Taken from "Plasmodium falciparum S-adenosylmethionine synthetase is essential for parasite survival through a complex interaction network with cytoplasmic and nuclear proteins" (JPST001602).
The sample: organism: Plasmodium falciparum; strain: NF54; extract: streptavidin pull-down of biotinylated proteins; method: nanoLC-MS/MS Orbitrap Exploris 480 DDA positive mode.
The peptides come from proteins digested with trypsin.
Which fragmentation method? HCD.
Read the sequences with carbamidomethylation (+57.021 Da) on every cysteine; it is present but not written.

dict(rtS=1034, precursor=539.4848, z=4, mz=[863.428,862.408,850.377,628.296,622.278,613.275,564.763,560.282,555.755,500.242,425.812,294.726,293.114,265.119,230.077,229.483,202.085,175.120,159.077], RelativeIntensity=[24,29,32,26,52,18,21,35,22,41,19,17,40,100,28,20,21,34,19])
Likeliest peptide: YEYDNNIDEHGQHTTYR
Match probability: 90%
Other contenders: none in contention
Calculated mass: 2153.9039 Da | Error: +2.9 ppm | Bond coverage: 6 of 16 | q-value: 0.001
What each peak is: y1 at 175.120, internal-DN at 230.077, a2 at 265.119, b2 at 293.114, y8++ at 500.242, y9-H2O++ at 555.755, y9++ at 564.763, y10-H2O++ at 613.275, y10++ at 622.278, y14++ at 850.377